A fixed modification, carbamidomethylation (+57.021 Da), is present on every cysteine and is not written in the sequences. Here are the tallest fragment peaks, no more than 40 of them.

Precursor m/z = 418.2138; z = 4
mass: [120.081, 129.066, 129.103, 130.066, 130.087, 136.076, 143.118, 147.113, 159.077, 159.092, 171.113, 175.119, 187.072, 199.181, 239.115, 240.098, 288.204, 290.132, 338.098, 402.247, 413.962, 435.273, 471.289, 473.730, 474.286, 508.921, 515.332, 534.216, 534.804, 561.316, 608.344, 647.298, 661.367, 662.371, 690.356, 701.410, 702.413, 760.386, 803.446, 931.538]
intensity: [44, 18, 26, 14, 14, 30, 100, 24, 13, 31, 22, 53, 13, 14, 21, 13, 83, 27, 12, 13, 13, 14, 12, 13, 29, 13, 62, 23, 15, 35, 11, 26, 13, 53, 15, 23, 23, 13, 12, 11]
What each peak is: 175.119 y1 +R | 288.204 y2 +L | 474.286 y3 +W | 561.316 y4 +S | 690.356 y5 +E | 803.446 y6 +L | 931.538 y7 +K | 534.804 y8^2 +H | 239.115 b2-H2O | 240.098 b2-NH3 | 413.962 prec-NH3^4 | 159.092 immonium W
Proposed peptides:
  QQDETHKLESWLR	firm, 99%
Mods: none; Chemical formula: C72H112N22O24; Error: +2.5 ppm; Share of listed intensity explained: 33%; Bonds covered: 8 of 12; Observed mass: 1668.826 Da

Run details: Biological source: Homo sapiens. Conditions of this sample: treatment: SP1 motif DNA; method: label-free; digestion: trypsin and LysC. Proteins were proteolysed with trypsin. Fragmentation type: HCD.